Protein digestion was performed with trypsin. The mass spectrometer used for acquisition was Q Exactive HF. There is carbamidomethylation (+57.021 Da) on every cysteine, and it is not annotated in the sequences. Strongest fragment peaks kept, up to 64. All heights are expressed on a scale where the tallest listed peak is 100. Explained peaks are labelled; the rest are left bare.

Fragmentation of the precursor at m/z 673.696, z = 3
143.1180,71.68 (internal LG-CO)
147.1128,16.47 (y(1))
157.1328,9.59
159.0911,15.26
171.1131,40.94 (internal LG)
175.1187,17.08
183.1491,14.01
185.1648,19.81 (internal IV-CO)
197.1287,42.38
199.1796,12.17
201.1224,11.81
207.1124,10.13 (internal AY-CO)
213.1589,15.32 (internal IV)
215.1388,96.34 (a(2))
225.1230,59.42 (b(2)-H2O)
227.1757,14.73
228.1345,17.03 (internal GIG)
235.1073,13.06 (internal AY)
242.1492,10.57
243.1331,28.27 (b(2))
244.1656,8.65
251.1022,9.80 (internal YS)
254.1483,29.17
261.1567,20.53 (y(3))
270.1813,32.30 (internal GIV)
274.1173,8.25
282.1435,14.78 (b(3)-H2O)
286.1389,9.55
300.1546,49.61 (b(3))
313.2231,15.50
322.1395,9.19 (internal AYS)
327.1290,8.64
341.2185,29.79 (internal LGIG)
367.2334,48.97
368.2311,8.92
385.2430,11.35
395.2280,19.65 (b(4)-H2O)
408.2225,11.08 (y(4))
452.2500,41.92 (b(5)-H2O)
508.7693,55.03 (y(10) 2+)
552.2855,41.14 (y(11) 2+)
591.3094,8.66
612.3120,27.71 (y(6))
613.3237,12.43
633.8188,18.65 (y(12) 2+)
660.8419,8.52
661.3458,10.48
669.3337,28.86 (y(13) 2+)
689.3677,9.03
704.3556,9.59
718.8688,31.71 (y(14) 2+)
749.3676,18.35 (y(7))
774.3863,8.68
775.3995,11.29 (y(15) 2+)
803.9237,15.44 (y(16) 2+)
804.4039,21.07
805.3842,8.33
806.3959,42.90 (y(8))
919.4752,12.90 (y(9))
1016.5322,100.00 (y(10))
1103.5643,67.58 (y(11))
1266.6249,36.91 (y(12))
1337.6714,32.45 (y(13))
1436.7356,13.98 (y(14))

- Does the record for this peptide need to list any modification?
  None.

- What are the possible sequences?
  ELGIGIVAYSPLGHGFFGGK [99%]

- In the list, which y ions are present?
  y1, y3, y4, y6, y7, y8, y9, y10, y11, y12, y13, y14, y15 and y16.

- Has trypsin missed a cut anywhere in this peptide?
  It has none.